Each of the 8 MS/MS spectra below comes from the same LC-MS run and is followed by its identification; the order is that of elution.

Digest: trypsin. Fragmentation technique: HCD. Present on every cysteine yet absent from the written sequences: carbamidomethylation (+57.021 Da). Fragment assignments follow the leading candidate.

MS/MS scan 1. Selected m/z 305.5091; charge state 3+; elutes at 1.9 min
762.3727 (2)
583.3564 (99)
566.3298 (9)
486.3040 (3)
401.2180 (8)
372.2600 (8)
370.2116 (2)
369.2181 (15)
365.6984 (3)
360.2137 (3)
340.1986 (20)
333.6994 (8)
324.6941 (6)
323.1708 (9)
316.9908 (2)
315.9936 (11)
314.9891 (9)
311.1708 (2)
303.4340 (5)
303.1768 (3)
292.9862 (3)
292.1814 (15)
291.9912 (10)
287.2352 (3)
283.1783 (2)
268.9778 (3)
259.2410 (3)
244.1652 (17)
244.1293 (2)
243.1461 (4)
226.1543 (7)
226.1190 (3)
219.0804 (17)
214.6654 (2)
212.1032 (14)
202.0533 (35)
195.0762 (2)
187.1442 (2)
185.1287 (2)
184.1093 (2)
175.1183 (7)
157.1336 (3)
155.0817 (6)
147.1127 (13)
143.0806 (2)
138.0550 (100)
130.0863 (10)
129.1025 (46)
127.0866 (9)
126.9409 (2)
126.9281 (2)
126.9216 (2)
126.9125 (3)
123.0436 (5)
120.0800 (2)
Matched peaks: y1 +K (147.11); y2 +P (244.17); y3 +K (372.26); y4 +N (486.30); y5 +P (583.36); y5++ (292.18); y6++ +M(+15.99) (365.70); y7++ +A (401.22); b2 +IA (185.13); y1-H2O (129.10); y1-NH3 (130.09); y2-H2O (226.15); y5-NH3 (566.33); y6-CH4SO++ (333.70); y7-CH4SO++ (369.22); a2 (157.13); int(PNK) (340.20)
Best hit: IAM(+15.99)PNKPK
Assignment confidence: 0.99

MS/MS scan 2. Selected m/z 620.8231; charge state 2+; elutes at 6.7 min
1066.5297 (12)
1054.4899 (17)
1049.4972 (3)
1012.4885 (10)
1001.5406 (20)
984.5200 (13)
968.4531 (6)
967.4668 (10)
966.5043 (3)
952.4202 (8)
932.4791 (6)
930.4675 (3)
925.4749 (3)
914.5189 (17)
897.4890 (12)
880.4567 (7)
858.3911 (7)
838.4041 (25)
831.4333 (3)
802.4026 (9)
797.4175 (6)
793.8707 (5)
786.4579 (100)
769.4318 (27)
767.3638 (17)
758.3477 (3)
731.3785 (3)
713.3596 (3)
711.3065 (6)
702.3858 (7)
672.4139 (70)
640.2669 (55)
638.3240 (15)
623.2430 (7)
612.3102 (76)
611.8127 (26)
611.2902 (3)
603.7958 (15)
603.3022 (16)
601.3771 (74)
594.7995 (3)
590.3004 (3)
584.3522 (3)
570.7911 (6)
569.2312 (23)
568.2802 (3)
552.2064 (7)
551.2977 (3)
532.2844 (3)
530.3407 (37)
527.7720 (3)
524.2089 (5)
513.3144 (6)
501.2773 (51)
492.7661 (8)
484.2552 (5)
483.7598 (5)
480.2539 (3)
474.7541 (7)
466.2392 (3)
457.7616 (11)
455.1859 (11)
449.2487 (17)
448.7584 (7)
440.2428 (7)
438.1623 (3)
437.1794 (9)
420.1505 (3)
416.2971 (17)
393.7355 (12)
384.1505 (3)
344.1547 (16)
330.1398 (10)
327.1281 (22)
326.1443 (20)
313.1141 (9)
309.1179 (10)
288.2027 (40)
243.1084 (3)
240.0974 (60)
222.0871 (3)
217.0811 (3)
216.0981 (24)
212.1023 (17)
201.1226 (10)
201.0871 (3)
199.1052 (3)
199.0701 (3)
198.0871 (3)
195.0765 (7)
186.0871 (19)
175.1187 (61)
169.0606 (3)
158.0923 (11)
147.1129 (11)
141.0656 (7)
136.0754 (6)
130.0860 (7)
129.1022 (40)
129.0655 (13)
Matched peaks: y1 +R (175.12); y2 +L (288.20); y3 +K (416.30); y4 +N (530.34); y5 +A (601.38); y6 +A (672.41); y7 +N (786.46); y7++ (393.74); y8 +Q (914.52); y8++ (457.76); y9 +S (1001.54); y9++ (501.28); b2 +(-17.03)-QQ (240.10); b3 +S (327.13); b4 +Q (455.19); b5 +N (569.23); b6 +A (640.27); b7 +A (711.31); b10 +NKL (1066.53); y1-NH3 (158.09); y4-NH3 (513.31); y5-NH3 (584.35); y7-NH3 (769.43); y8-NH3 (897.49); y8-NH3++ (449.25); y9-NH3 (984.52); y9-NH3++ (492.77); b2-H2O (222.09); b3-H2O (309.12); b4-H2O (437.18); b4-NH3 (438.16); b5-NH3 (552.21); b6-NH3 (623.24); b10-NH3 (1049.50); a2 (212.10); precursor-H2O++ (611.81); precursor-NH3++ (612.31); int(NA) (186.09); int(QS-H2O) (198.09); int(QS) (216.10); int(QN) (243.11); int(QSQ-H2O) (326.14); int(SQN) (330.14); int(QSQ) (344.15)
Best hit: (-17.03)-QQSQNAANKLR
Assignment confidence: 0.99

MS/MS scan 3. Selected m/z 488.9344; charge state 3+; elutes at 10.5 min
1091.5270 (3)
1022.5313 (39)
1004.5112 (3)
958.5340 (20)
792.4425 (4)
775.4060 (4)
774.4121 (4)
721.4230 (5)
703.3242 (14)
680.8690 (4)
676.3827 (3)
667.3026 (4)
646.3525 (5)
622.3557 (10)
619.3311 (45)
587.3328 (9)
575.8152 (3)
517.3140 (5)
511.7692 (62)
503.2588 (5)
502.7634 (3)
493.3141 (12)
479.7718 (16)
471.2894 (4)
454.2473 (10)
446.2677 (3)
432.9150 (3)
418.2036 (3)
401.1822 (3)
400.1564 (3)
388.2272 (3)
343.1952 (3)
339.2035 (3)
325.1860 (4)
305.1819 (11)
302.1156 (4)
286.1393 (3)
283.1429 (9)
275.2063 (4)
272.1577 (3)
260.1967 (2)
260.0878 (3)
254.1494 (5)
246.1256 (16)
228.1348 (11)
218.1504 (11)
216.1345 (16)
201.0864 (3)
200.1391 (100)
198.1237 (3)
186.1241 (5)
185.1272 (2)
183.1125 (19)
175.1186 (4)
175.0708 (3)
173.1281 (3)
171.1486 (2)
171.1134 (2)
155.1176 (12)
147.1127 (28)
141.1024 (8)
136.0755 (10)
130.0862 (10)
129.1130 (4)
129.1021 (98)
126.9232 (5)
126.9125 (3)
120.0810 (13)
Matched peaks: y1 +K (147.11); y2 +K (275.21); y4 +AF (493.31); y5 +E (622.36); y6 +V (721.42); y9 +PGM(+15.99) (1022.53); y9++ (511.77); y10++ +K (575.82); y11++ +S (619.33); b2 +NI (228.13); y1-H2O (129.10); y1-NH3 (130.09); y9-CH4SO (958.53); y9-H2O (1004.51); y9-CH4SO++ (479.77); y9-H2O++ (502.76); y9-NH3++ (503.26); y11-CH4SO++ (587.33); a2 (200.14); int(SK-H2O) (198.12); int(EA) (201.09); int(SK) (216.13); int(PGM(+15.99)) (302.12); int(PGM(+15.99)V) (401.18); imm F (120.08)
Best hit: NISKPGM(+15.99)VEAFKK
Assignment confidence: 0.99

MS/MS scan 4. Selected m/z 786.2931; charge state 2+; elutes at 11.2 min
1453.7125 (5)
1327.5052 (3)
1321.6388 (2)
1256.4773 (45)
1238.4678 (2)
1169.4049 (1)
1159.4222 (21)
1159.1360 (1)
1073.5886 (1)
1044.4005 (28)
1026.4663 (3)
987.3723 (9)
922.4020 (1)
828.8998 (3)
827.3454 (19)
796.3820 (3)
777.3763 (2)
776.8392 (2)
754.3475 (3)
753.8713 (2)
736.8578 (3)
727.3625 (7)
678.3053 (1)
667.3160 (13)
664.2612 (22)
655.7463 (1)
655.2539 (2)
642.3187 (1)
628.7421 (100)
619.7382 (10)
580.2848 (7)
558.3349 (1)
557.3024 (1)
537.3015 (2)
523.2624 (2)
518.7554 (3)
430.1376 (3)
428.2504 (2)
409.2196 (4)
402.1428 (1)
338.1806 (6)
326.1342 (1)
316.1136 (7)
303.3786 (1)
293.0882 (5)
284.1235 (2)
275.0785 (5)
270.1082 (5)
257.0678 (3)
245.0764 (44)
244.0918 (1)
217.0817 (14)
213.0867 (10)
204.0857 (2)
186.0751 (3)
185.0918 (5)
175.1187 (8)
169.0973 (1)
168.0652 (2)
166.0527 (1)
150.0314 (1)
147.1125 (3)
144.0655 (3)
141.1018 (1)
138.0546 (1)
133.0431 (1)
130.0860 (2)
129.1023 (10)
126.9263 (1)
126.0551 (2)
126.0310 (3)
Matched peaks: y1 +R (175.12); y2 +Y (338.18); y3 +A (409.22); y4 +N (523.26); y5 +G (580.28); y6 +S (667.32); y7 +C (827.35); y8 +C (987.37); y9 +G (1044.40); y10 +D (1159.42); y11 +P (1256.48); y11++ (628.74); y12 +A (1327.51); y12++ (664.26); b2 +DE (245.08); b3 +A (316.11); y11-H2O (1238.47); y11-H2O++ (619.74); y12-H2O++ (655.25); y12-NH3++ (655.75); a2 (217.08); int(AP-CO) (141.10); int(AP) (169.10); int(PD-CO) (185.09); int(PD) (213.09); int(PDG) (270.11); int(APD) (284.12); int(PDGC) (430.14); imm C(cam) (133.04)
Best hit: DEAPDGCCSGNAYR
Assignment confidence: 0.99

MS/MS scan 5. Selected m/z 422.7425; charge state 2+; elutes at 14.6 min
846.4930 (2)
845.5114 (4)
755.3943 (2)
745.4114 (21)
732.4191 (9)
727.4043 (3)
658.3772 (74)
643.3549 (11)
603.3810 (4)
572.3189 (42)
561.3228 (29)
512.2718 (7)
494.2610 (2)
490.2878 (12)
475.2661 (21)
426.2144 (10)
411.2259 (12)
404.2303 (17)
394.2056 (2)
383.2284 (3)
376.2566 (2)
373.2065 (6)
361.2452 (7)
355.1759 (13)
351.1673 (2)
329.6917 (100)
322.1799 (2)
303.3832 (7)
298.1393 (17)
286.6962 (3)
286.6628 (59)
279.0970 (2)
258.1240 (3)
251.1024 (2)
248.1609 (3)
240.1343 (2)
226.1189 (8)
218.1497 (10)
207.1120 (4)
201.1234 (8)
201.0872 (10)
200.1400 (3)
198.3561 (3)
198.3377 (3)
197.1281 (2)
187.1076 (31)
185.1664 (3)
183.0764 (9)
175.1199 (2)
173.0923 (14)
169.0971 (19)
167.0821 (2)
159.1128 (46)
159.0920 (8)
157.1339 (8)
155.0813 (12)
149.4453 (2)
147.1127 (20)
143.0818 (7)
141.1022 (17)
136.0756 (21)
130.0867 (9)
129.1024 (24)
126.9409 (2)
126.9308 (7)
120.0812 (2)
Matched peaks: y1 +K (147.11); y2 +T (248.16); y3 +L (361.25); y4 +E (490.29); y5 +A (561.32); y6 +P (658.38); y6++ (329.69); y7 +S (745.41); y7++ (373.21); b2 +VS (187.11); y1-H2O (129.10); y1-NH3 (130.09); y7-H2O (727.40); b2-H2O (169.10); a2 (159.11); int(PAE) (298.14); int(PAEL) (411.23); int(PAELT) (512.27)
Best hit: VSPAELTK
Assignment confidence: 0.99
Protein match: WD repeat-containing protein 38 (Wdr38, A0A2B4SZM4); Protein's organism: Stylophora pistillata
Probably mixed in: EAAPAWAK (2+, m/z 422.22): b2 (201.09); y2 (218.15); y3 (404.23); y4 (475.27); y5 (572.32); y6 (643.35)

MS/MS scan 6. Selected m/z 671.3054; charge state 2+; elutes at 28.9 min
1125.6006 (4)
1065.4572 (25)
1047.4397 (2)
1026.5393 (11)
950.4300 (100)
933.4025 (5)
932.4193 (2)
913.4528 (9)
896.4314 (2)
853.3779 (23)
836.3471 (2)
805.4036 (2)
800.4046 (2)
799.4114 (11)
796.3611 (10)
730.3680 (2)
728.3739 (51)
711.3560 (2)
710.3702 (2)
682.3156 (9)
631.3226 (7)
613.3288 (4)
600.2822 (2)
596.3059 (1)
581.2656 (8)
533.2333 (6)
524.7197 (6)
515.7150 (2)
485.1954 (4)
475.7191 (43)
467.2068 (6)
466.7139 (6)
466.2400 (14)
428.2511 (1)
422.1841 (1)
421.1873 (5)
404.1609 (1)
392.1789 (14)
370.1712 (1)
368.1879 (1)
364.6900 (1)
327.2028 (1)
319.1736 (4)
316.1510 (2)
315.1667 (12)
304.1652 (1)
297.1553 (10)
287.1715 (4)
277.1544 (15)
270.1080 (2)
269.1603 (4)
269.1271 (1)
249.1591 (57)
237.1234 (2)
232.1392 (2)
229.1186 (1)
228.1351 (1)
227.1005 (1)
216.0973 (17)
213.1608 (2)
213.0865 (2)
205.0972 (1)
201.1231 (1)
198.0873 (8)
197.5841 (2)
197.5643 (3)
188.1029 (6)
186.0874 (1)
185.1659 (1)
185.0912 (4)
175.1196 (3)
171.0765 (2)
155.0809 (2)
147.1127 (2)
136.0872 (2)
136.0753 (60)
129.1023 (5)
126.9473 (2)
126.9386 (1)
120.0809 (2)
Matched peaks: y1 +R (175.12); y2 +G (232.14); y3 +S (319.17); y4 +F (466.24); y5 +D (581.27); y6 +T (682.32); y7 +N (796.36); y8 +G (853.38); y9 +P (950.43); y9++ (475.72); y10 +D (1065.46); y10++ (533.23); b2 +YL (277.15); b3 +D (392.18); y8-NH3 (836.35); y9-H2O (932.42); y9-NH3 (933.40); y9-H2O++ (466.71); y9-NH3++ (467.21); y10-H2O (1047.44); y10-NH3++ (524.72); a2 (249.16); int(PG) (155.08); int(DP-CO) (185.09); int(LD-CO) (201.12); int(DP) (213.09); int(LD) (229.12); int(DPG) (270.11); int(PGNT) (370.17); int(PGNTD) (485.20); imm F (120.08); imm Y (136.08)
Best hit: YLDPGNTDFSGR
Assignment confidence: 0.99
Probably mixed in: NTVLNAPPLCNK (2+, m/z 670.85): y1 (147.11); b2 (216.10); b3 (315.17); y3 (421.19); b4 (428.25); b6 (613.33); y5 (631.32); y6 (728.37); y7 (799.41); y8 (913.45); y9 (1026.54); y10 (1125.60)

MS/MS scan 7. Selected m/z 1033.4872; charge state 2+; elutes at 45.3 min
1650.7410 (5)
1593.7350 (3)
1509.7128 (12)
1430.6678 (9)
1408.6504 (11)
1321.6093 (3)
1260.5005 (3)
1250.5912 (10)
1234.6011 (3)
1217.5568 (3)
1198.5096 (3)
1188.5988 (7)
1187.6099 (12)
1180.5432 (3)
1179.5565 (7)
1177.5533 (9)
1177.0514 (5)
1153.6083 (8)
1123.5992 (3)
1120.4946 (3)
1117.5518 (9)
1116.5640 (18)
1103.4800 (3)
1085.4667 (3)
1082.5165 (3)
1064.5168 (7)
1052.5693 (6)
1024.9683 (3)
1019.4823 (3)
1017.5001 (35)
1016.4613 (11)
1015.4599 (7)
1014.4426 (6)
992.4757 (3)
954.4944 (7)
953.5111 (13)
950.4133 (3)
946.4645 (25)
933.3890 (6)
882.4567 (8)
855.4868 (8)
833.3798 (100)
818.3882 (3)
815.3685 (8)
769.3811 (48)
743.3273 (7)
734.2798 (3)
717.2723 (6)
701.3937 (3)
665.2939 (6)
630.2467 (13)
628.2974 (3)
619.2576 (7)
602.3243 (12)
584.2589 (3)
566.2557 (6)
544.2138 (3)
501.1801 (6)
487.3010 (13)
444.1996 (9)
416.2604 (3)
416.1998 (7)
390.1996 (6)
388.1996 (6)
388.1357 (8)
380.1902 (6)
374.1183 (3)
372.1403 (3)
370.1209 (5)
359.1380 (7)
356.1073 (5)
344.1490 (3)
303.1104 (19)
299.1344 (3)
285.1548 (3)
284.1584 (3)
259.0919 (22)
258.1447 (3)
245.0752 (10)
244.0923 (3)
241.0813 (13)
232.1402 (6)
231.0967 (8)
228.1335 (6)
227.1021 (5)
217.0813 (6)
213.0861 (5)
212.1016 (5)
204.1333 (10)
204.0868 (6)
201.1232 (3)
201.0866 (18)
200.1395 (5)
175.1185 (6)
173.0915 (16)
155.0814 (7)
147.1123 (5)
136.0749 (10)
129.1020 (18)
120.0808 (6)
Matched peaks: y1 +K (147.11); y2 +G (204.13); y4 +AD (390.20); y6 +M(+15.99)Q (665.29); y8 +PA (833.38); y9 +L (946.46); y10 +A (1017.50); y11 +V (1116.56); y12 +A (1187.61); y14 +DQ (1430.67); y15 +Y (1593.74); b3 +GMN (303.11); b4 +L (416.20); b9 (950.41); b11 +VA (1120.49); y1-H2O (129.10); y8-CH4SO (769.38); y8-H2O (815.37); y11-CH4SO (1052.57); y12-CH4SO (1123.60); b6-NH3 (619.26); b7-NH3 (734.28); b9-NH3 (933.39); b11-NH3 (1103.48); a4 (388.20); precursor-NH3++ (1024.97); int(ADG) (244.09); int(NLG) (285.15); imm Y (136.07)
Best hit: GMNLGYDQAVALPAM(+15.99)QADGK
Assignment confidence: 0.99

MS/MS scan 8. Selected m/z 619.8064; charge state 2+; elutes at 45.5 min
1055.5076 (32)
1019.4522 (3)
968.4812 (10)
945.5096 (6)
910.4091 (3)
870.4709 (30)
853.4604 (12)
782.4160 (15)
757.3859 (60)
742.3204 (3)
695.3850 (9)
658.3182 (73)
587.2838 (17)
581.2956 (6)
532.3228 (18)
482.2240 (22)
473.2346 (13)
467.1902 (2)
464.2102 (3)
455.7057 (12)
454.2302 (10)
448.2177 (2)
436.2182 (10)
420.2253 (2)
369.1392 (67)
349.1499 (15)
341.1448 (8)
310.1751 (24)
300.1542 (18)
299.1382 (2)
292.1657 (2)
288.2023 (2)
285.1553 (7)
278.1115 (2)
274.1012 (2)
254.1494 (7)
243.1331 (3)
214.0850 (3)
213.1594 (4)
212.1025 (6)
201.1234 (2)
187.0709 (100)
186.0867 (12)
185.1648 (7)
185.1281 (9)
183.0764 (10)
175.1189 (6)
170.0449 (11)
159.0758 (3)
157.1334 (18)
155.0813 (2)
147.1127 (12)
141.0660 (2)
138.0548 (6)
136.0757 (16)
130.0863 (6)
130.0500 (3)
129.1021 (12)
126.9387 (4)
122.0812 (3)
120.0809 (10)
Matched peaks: y1 +K (147.11); y2 +Y (310.18); y3 +Y (473.23); y4 +N (587.28); y5 +A (658.32); y6 +V (757.39); y7 +L (870.47); b2 +(-17.03)-QA (183.08); b4 +GE (369.14); b5 +L (482.22); b6 +V (581.30); y1-H2O (129.10); y1-NH3 (130.09); y2-H2O (292.17); b5-H2O (464.21); a2 (155.08); a3 (212.10); a4 (341.14); a5 (454.23); int(GE-CO) (159.08); int(LV-CO) (185.16); int(AN) (186.09); int(GE) (187.07); int(LV) (213.16); int(EL) (243.13); int(NY) (278.11); int(VAN) (285.16); int(GEL) (300.15); int(ANY) (349.15); int(VANY) (448.22); imm Y (136.08)
Best hit: (-17.03)-QAGELVANYYK
Assignment confidence: 0.99